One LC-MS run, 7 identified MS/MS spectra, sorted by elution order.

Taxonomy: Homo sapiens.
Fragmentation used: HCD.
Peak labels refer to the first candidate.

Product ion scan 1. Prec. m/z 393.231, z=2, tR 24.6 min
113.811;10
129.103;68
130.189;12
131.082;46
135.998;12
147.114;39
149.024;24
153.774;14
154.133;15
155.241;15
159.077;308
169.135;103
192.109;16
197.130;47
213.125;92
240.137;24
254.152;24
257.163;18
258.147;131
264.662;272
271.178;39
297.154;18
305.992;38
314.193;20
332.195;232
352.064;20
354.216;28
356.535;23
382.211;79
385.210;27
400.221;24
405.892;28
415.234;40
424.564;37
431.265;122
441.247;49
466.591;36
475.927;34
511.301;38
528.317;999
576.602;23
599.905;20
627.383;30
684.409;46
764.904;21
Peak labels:
y_1	147.114
y_3	332.195
y_4	431.265
y_5	528.317
y_5^2	264.662
y_6	627.383
y_6^2	314.193
y_7	684.409
b_2	159.077
b_3	258.147
y_1-H2O	129.103
y_2-H2O	257.163
b_3-H2O	240.137
a_2	131.082
VP-CO internal	169.135
VP internal	197.130
GVP internal	254.152
PVGQ internal	382.211
Shortlist: {"TGVPVGQK": "99%"}
Mods: none
Backbone bonds with an ion: 6 of 7
Order not shown by the fragments: G6-Q7

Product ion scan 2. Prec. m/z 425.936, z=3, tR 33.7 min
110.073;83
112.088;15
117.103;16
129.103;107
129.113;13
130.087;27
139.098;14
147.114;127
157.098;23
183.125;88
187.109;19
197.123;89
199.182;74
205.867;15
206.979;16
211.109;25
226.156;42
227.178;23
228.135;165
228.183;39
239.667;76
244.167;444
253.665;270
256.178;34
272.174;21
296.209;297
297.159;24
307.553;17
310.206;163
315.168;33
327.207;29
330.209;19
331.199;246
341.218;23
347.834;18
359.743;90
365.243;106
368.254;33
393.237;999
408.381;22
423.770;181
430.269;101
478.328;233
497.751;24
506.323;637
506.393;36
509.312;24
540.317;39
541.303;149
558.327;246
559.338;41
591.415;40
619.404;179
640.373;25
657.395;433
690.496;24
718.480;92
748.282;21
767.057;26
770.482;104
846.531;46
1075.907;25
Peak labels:
y_1	147.114
y_2	244.167
y_3	331.199
y_4	430.269
y_5	558.327
y_6	657.395
y_7	770.482
b_2	256.178
b_3	393.237
b_3^2	197.123
b_4	506.323
b_4^2	253.665
b_5	619.404
b_5^2	310.206
b_6	718.480
b_6^2	359.743
b_7	846.531
b_7^2	423.770
y_1-H2O	129.103
y_1-NH3	130.087
y_2-H2O	226.156
y_3-H2O^2	157.098
y_5-H2O	540.317
y_5-NH3	541.303
y_6-NH3	640.373
a_1	129.113
a_2	228.183
a_3	365.243
a_4	478.328
a_5	591.415
VS internal	187.109
LI-CO internal	199.182
LI internal	227.178
VQ internal	228.135
QVS-H2O internal	297.159
QVS internal	315.168
IVQ internal	341.218
immonium H	110.073
immonium R-NH3	112.088
Shortlist: {"RVHLIVQVSPK": "99%"}
Mods: none
Backbone bonds with an ion: 9 of 10
Order not shown by the fragments: R1-V2

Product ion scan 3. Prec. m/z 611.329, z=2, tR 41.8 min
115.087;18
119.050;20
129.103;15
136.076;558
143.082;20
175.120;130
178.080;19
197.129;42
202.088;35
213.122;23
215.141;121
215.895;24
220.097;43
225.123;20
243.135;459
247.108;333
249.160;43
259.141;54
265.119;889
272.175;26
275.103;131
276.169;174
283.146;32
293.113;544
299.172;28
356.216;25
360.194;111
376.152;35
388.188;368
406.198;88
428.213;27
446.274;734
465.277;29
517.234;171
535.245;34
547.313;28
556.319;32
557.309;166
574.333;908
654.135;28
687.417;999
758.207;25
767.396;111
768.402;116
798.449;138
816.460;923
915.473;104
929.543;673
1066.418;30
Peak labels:
y_1	175.120
y_2	276.169
y_4	446.274
y_5	574.333
y_6	687.417
y_7	816.460
y_8	929.543
y_8^2	465.277
b_2	293.113
b_3	406.198
b_4	535.245
y_2-NH3	259.141
y_5-H2O	556.319
y_5-NH3	557.309
y_7-H2O	798.449
b_2-H2O	275.103
b_3-H2O	388.188
b_4-H2O	517.234
a_2	265.119
IT-H2O internal	197.129
IT internal	215.141
LE-H2O internal	225.123
LE internal	243.135
IQG internal	299.172
EIQG internal	428.213
immonium Y	136.076
Shortlist: {"EYLEIQGITR": "99%"}
Mods: none
Backbone bonds with an ion: 7 of 9
Order not shown by the fragments: E1-Y2, G7-I8

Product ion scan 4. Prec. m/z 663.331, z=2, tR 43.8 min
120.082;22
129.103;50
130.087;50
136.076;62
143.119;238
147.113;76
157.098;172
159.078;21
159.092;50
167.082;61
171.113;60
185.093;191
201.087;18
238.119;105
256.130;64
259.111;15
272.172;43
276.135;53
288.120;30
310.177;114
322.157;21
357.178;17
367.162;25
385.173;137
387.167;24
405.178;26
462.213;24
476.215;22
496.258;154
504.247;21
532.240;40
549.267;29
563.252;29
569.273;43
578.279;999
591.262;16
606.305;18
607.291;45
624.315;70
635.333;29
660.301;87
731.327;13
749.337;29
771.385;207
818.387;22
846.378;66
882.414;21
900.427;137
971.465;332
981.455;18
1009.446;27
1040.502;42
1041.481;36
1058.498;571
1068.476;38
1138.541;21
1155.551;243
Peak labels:
y_1	147.113
y_2	310.177
y_3	496.258
y_4	624.315
y_5	771.385
y_6	900.427
y_7	971.465
y_8	1058.498
y_9	1155.551
y_9^2	578.279
b_2	171.113
y_1-H2O	129.103
y_1-NH3	130.087
y_4-H2O	606.305
y_4-NH3	607.291
y_6-H2O	882.414
y_9-H2O^2	569.273
a_2	143.119
PS-CO internal	157.098
SA internal	159.078
PS-H2O internal	167.082
PS internal	185.093
AE internal	201.087
PSA-H2O internal	238.119
PSA internal	256.130
FQ internal	276.135
SAE internal	288.120
PSAE internal	385.173
EFQ-H2O internal	387.167
EFQ internal	405.178
FQW internal	462.213
AEFQ internal	476.215
PSAEF internal	532.240
EFQW internal	591.262
PSAEFQ internal	660.301
immonium F	120.082
immonium Y	136.076
immonium W	159.092
Shortlist: {"AVPSAEFQWYK": "99%"}
Mods: none
Backbone bonds with an ion: 9 of 10
Order not shown by the fragments: A1-V2

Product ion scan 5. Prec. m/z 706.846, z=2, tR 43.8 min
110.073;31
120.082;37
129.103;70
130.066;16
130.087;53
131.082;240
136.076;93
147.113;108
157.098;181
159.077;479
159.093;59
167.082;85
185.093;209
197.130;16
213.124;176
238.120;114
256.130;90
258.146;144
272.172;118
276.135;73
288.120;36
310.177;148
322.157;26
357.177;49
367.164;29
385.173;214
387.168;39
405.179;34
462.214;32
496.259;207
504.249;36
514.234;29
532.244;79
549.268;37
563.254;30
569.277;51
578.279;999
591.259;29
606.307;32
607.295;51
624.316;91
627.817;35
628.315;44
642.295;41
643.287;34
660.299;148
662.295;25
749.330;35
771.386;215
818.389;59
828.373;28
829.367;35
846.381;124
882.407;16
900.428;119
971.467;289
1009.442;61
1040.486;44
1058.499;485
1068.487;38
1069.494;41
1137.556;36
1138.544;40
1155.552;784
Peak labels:
y_1	147.113
y_2	310.177
y_3	496.259
y_4	624.316
y_5	771.386
y_6	900.428
y_7	971.467
y_8	1058.499
y_9	1155.552
y_9^2	578.279
y_10^2	627.817
b_2	159.077
b_3	258.146
y_1-H2O	129.103
y_1-NH3	130.087
y_4-H2O	606.307
y_4-NH3	607.295
y_8-H2O	1040.486
y_9-H2O^2	569.277
a_2	131.082
PS-CO internal	157.098
PS-H2O internal	167.082
PS internal	185.093
VP internal	197.130
PSA-H2O internal	238.120
PSA internal	256.130
FQ internal	276.135
SAE internal	288.120
PSAE internal	385.173
EFQ-H2O internal	387.168
EFQ internal	405.179
FQW internal	462.214
PSAEF internal	532.244
EFQW internal	591.259
PSAEFQ internal	660.299
immonium F	120.082
immonium Y	136.076
immonium W	159.093
y_10^2+i	628.315
Shortlist: {"SAVPSAEFQWYK": "99%"}
Mods: none
Backbone bonds with an ion: 10 of 11
Order not shown by the fragments: S1-A2

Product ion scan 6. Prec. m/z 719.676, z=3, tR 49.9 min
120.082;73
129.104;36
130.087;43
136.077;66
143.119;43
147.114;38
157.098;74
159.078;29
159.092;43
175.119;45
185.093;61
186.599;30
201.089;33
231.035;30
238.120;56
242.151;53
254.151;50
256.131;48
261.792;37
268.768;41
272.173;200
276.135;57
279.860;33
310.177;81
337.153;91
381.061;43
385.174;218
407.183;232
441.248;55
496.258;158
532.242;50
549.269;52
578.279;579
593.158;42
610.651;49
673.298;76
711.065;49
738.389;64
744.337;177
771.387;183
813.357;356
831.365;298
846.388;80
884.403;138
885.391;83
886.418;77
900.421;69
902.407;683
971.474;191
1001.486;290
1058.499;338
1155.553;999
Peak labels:
y_1	147.114
y_2	310.177
y_3	496.258
y_5	771.387
y_6	900.421
y_7	971.474
y_8	1058.499
y_9	1155.553
y_9^2	578.279
y_1-H2O	129.104
y_1-NH3	130.087
PS-CO internal	157.098
AS internal	159.078
PS internal	185.093
EA internal	201.089
PSA-H2O internal	238.120
LQ internal	242.151
PSA internal	256.131
FQ internal	276.135
PSAE internal	385.174
PSAEF internal	532.242
immonium F	120.082
immonium Y	136.077
immonium W	159.092
Shortlist: {"(ac)-TLQC(cam)EASAVPSAEFQWYK": "90%"}
Mods: acetylation on the N-terminus and carbamidomethylation on C4
Backbone bonds with an ion: 8 of 17
Order not shown by the fragments: T1-V9, F14-Q15

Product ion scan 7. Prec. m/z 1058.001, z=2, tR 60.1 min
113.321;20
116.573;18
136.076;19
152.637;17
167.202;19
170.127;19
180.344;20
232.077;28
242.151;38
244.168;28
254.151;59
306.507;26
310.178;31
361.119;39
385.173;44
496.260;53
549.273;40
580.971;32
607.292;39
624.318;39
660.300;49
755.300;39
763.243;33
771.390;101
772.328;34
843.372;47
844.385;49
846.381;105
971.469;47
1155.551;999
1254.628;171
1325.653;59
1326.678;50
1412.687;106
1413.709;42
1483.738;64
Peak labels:
y_2	310.178
y_3	496.260
y_4	624.318
y_5	771.390
y_7	971.469
y_9	1155.551
y_10	1254.628
y_11	1325.653
y_12	1412.687
y_13	1483.738
y_4-NH3	607.292
b_7-H2O	772.328
b_8-H2O	843.372
LQ internal	242.151
C(cam)EA internal	361.119
PSAE internal	385.173
PSAEFQ internal	660.300
immonium Y	136.076
Shortlist: {"TLQC(cam)EASAVPSAEFQWYK": "99%"}
Mods: carbamidomethylation on C4
Backbone bonds with an ion: 10 of 17
Order not shown by the fragments: T1-E5, P10-S11, A12-E13, Y17-K18